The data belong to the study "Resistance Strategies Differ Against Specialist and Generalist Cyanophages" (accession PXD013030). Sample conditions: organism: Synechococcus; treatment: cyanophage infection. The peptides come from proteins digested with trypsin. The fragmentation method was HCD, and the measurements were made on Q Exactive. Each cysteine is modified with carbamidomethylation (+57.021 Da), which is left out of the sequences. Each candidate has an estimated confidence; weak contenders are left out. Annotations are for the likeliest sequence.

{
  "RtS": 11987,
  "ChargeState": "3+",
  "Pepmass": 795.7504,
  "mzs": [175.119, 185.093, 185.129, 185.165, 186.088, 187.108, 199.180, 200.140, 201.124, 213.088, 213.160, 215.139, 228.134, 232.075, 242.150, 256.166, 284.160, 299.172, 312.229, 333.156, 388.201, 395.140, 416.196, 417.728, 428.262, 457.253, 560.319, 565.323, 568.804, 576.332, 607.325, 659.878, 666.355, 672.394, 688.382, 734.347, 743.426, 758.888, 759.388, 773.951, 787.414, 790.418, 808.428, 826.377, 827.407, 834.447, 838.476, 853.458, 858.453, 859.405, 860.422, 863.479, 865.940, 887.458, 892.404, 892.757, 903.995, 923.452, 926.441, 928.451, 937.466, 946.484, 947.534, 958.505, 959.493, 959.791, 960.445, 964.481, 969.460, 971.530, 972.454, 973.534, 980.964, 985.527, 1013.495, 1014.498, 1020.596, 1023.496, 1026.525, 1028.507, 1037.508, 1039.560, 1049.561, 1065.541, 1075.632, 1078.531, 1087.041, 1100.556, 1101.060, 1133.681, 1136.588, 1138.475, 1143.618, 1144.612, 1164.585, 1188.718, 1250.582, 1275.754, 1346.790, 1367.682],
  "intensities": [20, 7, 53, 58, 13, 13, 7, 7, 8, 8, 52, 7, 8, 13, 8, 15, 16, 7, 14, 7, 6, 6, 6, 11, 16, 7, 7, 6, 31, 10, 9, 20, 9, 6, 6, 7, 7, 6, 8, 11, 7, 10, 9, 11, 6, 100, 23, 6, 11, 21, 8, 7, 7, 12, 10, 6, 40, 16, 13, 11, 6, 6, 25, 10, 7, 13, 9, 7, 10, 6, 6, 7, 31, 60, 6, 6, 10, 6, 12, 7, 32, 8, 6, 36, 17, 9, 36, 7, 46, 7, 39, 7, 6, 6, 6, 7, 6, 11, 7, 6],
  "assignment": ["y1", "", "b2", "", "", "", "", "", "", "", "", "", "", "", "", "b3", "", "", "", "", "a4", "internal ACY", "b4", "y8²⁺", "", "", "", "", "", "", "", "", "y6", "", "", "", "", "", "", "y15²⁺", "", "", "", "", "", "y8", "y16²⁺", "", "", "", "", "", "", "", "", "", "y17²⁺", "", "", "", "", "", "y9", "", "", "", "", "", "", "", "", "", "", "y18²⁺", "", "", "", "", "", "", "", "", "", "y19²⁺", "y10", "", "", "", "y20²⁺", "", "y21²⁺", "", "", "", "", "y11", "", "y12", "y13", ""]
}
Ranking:
1. LAACYMESLASLKIPATGYGIR [99%]
Molecular formula: C106H173N27O31S2 | Calculated monoisotopic mass: 2384.2232 Da | Error: +2.6 ppm | Intensity explained: 38% | Residues whose order the peaks leave open: S8-L9, P15-A16, T17-I21